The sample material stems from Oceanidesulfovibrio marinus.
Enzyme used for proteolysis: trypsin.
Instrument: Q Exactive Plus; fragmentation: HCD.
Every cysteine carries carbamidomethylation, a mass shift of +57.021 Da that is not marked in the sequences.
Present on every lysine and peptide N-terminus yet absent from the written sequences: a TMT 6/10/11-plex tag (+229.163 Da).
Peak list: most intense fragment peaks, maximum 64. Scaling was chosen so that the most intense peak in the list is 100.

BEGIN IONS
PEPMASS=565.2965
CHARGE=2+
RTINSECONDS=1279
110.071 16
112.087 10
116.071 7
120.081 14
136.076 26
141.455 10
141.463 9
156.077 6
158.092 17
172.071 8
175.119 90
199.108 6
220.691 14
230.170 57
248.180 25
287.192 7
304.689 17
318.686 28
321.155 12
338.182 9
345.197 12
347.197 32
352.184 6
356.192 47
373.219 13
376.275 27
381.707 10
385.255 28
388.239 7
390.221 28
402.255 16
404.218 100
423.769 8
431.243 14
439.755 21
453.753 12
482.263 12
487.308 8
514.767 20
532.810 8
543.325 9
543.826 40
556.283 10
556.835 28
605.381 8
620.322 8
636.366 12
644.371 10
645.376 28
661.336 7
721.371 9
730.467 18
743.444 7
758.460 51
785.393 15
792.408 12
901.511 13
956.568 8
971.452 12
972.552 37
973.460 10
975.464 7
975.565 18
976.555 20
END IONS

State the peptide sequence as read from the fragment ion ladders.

The precursor at m/z 565.2965, charge 2+, has a neutral mass of 1128.578 Da.

Start at 19.018 (water plus a proton) and follow the y series from the C-terminus:
y1 175.119: +156.101 = R
y2 338.182: +163.063 = Y
y(n) 785.393: +447.211 = a gap, left open
From: last y ion; to: whole peptide (MH+); difference: 344.19 = D with the terminal +229.16

For the b series, read from the N-terminus and start from a proton (1.007):
b1 345.197: +344.190 = D with the terminal +229.16
b(n) 620.322: +275.125 = a gap, perhaps F + Q
b(n) 721.371: +101.049 = T
b(n) 792.408: +71.037 = A
Last b ion to MH+ minus water: 319.17 = a gap, perhaps R + Y

These steps get as far as D{275.125}TAYR, leaving the gaps open.

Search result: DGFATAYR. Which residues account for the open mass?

Gap 275.125 -> GFA (275.127)
Whole peptide: calculated 1128.577 Da, measured 1128.578.

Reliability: fairly high
Fragment matches: imm. R-NH3 = 112.087 | imm. F = 120.081 | imm. Y = 136.076 | y1-NH3 = 158.092 | y1 = 175.119 | intact tag = 230.170 | y2-NH3 = 321.155 | y2 = 338.182 | b1 = 345.197 | b4 = 620.322 | b5 = 721.371 | y7 = 785.393 | b6 = 792.408
Likely also present: GTVTGLPTR (2+), giving y3 = 373.219 | b2 = 388.239 | b3 = 487.308 | y5 = 543.325 | y6 = 644.371 | b5 = 645.376 | y7 = 743.444 | b6 = 758.460